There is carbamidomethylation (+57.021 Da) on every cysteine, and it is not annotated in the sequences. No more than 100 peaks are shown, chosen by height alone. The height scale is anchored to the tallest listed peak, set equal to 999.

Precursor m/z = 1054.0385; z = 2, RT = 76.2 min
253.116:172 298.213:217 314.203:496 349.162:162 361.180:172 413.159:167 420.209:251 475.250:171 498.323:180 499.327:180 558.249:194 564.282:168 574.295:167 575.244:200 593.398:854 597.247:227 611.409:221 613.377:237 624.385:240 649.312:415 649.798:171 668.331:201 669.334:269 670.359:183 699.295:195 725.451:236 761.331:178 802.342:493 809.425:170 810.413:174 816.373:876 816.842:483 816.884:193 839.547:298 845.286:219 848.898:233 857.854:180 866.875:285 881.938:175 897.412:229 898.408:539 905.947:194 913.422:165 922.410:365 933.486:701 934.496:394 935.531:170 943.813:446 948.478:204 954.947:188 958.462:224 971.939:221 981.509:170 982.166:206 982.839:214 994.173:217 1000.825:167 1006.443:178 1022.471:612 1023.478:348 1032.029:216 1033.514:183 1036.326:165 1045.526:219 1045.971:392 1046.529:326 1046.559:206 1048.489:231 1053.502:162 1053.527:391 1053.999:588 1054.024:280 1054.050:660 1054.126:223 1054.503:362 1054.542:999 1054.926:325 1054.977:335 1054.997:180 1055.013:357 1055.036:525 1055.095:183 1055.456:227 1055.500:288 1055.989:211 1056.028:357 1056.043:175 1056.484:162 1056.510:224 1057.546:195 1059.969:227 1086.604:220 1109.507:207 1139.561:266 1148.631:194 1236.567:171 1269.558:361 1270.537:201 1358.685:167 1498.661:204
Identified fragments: 420.209 (y(4)), 649.312 (y(6)), 1022.471 (y(9)), 1109.507 (y(10)), 1269.558 (y(11)), 848.898 (y(15)++), 298.213 (b(3)), 498.323 (b(5)), 611.409 (b(6)), 725.451 (b(7)), 593.398 (b(6)-H2O), 1045.526 (prec-NH3++), 1023.478 (y(9) iso1)
Candidate: AIILSINLCSPEFTQADSK (high, 99%)
Elemental formula: C92H151N23O31S | Theoretical neutral mass: 2106.0667 Da | Mass error: -2.0 ppm | Intensity explained: 16% | Bonds covered: 10 of 18 | From protein: Nesprin-1 (SYNE1, Q8NF91) | Residues: 8497-8515 | Protein's organism: Homo sapiens

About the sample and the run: In terms of species, the sample is from Homo sapiens. Experimental condition: material: esophagogastric junction tissue. The peptides come from proteins digested with trypsin. The measurements were made on autoflex.